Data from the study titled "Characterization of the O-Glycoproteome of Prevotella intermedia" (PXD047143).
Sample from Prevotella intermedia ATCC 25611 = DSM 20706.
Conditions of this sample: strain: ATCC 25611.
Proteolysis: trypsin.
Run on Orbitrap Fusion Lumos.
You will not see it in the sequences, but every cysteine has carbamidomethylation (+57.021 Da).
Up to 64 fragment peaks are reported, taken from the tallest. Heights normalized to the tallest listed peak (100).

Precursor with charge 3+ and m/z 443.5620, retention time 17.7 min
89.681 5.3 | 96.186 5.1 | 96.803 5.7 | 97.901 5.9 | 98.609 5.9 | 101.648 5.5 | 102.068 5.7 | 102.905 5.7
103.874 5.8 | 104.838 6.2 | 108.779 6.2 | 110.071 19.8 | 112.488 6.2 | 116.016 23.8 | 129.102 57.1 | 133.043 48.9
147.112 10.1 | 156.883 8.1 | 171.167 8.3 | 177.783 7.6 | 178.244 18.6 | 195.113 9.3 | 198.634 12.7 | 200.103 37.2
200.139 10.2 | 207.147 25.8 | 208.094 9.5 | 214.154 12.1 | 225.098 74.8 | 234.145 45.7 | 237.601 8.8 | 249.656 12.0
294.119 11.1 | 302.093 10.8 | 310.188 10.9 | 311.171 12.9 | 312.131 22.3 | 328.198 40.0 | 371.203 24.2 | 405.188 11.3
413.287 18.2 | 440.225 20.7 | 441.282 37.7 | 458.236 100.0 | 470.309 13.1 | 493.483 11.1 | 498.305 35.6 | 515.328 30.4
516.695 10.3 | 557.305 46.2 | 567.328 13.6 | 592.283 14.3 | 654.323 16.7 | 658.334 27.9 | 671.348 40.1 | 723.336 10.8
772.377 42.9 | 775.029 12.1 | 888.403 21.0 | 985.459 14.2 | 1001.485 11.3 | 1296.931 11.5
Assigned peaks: y1 +K 147.112; y2 +S 234.145; y3 +H 371.203; y4 +S 458.236; y5 +V 557.305; y6 +N 671.348; y8 +GC 888.403; y9 +I 1001.485; b2 +KA 200.139; b3 +Q 328.198; b4 +I 441.282; b5 +G 498.305; b5++ 249.656; b6 +C 658.334; b7 +N 772.377; y1-H2O 129.102; y4-H2O 440.225; y6-NH3 654.323; y11-NH3++ 592.283; b3-H2O 310.188; b3-NH3 311.171; a4 413.287; a5 470.309; int AQ 200.103; int SH 225.098; int SHS-H2O 294.119; int SHS 312.131; H immonium 110.071; C(cam) immonium 133.043
First choice: KAQIGCNVSHSK
Est. probability: 99%
Close rivals: none found
PTMs: only the fixed ones
Formula: C54H93N19O18S
Precursor mass error: -1.9 ppm
Matched intensity: 72%
Organism: Prevotella intermedia
Neutral mass: 1327.664 Da